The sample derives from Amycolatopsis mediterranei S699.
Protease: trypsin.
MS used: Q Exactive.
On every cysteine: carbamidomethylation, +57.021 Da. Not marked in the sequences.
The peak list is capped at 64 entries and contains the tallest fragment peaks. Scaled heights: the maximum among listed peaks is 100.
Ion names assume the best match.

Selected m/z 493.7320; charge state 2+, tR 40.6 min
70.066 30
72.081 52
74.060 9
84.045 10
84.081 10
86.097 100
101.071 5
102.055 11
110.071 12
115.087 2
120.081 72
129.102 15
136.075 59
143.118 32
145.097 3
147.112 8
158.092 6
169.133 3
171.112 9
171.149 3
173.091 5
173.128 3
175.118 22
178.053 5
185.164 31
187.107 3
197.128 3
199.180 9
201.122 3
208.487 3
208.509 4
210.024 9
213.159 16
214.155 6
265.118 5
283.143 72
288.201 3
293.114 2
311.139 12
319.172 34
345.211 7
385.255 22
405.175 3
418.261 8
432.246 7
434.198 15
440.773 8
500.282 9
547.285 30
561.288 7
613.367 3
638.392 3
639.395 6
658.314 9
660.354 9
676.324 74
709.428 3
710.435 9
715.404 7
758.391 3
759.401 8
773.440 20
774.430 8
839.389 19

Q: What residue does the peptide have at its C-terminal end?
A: That is arginine (R).

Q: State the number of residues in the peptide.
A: It has 8 residues.

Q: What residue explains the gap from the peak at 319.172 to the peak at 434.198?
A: The gap comes to 115.026. The residue that fits is aspartate (D), residue mass 115.027.

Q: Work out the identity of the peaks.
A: 175.118 = y1, 319.172 = y3, 434.198 = y4, 547.285 = y5, 676.324 = y6, 839.389 = y7, 311.139 = b2, 158.092 = y1-17, 658.314 = y6-18, 283.143 = a2, 265.118 = int YE-28, 293.114 = int YE, 84.045 = immonium E-18, 86.097 = immonium L/I, 102.055 = immonium E, 120.081 = immonium F, 136.075 = immonium Y

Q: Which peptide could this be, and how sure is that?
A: FYELDSGR (0.99)
Probably mixed in: LVIVESPTK (2+), giving 147.112 = y1, 213.159 = b2, 345.211 = y3, 432.246 = y4, 561.288 = y5, 660.354 = y6, 773.440 = y7